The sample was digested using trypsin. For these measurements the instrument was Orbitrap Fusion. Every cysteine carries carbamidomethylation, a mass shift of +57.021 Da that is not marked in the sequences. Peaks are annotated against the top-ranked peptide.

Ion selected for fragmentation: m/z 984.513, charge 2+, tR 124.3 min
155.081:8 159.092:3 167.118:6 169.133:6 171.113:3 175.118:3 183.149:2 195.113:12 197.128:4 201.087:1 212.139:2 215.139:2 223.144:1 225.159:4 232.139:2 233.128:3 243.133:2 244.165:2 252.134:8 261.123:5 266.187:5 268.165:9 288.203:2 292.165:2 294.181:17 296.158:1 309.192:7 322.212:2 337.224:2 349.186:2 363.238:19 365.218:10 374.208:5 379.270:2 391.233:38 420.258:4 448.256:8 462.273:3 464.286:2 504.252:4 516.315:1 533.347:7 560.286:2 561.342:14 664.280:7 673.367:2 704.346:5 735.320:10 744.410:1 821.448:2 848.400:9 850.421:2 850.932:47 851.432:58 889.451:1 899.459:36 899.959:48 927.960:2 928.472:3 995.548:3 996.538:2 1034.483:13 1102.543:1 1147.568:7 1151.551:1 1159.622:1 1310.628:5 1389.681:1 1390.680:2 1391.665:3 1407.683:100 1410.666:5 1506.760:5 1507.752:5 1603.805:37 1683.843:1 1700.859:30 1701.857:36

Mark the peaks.
  175.118 y1
  232.139 y2
  504.252 y5
  664.280 y6
  735.320 y7
  848.400 y8
  1034.483 y9
  1147.568 y10
  1310.628 y11
  1407.683 y12
  704.346 y12++
  1506.760 y13
  1603.805 y14
  1700.859 y15
  850.932 y15++
  899.459 y16++
  927.960 y17++
  171.113 b2
  268.165 b3
  365.218 b4
  462.273 b5
  561.342 b6
  821.448 b8
  1389.681 y12-H2O
  1683.843 y15-NH3
  337.224 a4
  533.347 a6
  155.081 internal GP
  167.118 internal PP-CO
  169.133 internal PV-CO
  195.113 internal PP
  197.128 internal PV
  233.128 internal PY-CO
  252.134 internal GPP
  261.123 internal PY
  292.165 internal PPP
  294.181 internal PPV
  349.186 internal GPPP
  374.208 internal PYL
  391.233 internal PPPV
  560.286 internal PYLW
  673.367 internal PYLWL
  744.410 internal PYLWLA
  159.092 Imm-W
  851.432 y15++ iso1
  899.959 y16++ iso1
  1507.752 y13 iso1
  1701.857 y15 iso1

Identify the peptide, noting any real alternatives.
LGPPPVPYLWLACGSQGR
Estimated probability: 99%

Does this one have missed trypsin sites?
There are none.

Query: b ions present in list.
b2, b3, b4, b5, b6 and b8.

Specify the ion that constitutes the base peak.
The peak at m/z 1407.683 is y12: the last 12 residues (PYLWLACGSQGR), charge 1+.